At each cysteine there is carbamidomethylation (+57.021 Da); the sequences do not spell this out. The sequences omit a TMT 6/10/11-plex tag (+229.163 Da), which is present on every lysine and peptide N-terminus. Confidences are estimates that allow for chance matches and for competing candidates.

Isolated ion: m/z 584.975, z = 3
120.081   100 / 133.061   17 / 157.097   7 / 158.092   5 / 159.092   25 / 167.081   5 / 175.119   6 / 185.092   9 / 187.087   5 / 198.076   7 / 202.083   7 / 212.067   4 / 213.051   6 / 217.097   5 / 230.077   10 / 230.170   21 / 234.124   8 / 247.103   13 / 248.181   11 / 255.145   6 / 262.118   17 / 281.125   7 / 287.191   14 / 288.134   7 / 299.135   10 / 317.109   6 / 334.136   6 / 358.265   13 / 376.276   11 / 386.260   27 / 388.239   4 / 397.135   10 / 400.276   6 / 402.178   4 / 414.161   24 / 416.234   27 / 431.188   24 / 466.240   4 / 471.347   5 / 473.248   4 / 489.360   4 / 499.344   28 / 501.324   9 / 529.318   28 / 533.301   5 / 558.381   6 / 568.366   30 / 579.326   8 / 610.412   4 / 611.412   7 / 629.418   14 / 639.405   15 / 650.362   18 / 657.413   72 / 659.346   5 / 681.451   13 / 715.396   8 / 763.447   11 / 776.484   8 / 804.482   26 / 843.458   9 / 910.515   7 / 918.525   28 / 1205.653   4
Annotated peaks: [(133.061, "y1 +N"), (247.103, "y2 +N"), (334.136, "y3 +S"), (431.188, "y4 +P"), (287.191, "b1 +G"), (386.260, "b2 +V"), (499.344, "b3 +L"), (657.413, "b5 +SA"), (804.482, "b6 +F"), (918.525, "b7 +N"), (230.077, "y2-NH3"), (317.109, "y3-NH3"), (414.161, "y4-NH3"), (568.366, "b4-H2O"), (639.405, "b5-H2O"), (1205.653, "b10-H2O"), (358.265, "a2"), (471.347, "a3"), (629.418, "a5"), (776.484, "a6"), (157.097, "PS-CO internal"), (167.081, "PS-H2O internal"), (185.092, "PS internal"), (202.083, "SN internal"), (234.124, "FN-CO internal"), (262.118, "FN internal"), (281.125, "PSN-H2O internal"), (299.135, "PSN internal"), (120.081, "imm. F"), (230.170, "cleaved tag")]
Top candidate: GVLSAFNFGTVPSNN (secure)
Monoisotopic mass: 1751.9045 Da; Bonds covered: 10 of 14; Protein match: Importin-8 (IPO8, O15397); Residues: 1023-1037; Organism: Homo sapiens; Residues whose order the peaks leave open: S4-A5, F8-V11

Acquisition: Taxon: Homo sapiens. Enzymatic digestion was performed using trypsin. Acquired on Q Exactive with HCD.